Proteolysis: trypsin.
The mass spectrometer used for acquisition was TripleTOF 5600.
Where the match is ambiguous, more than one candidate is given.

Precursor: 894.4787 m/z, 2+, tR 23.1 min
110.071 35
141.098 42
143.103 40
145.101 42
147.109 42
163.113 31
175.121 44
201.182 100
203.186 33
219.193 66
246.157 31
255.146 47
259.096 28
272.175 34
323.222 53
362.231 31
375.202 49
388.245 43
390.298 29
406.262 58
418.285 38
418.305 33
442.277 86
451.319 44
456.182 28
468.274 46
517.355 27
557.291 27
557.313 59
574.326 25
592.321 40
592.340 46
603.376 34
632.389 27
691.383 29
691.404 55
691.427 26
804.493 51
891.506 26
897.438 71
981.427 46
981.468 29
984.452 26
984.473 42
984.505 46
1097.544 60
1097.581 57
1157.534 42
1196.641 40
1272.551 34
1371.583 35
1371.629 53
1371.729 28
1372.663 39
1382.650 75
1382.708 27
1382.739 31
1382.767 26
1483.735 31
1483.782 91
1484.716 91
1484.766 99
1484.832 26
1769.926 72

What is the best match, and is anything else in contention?
(itraq8)-TWVISPGADDVAPR
P(correct): 99%

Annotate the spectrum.
442.277 y4; 897.438 y9; 1097.544 y11; 557.313 y5; 406.262 b1; 691.404 b3; 804.493 b4; 255.146 y2-NH3; 592.340 b2; 175.121 y1; 984.473 y10; 1196.641 y12; 272.175 y2; 1382.708 y13; 891.506 b5; 574.326 b2-H2O

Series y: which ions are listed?
y1, y2, y4, y5, y9, y10, y11, y12 and y13.

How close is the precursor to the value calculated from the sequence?
Taking 894.4833 as the calculated m/z, the error equals -5.1 ppm.

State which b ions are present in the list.
b1, b2, b3, b4 and b5.

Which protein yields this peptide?
Probable glutamyl endopeptidase, chloroplastic (Ahy_A06g027117, A0A445CMP0), residues 545 to 558.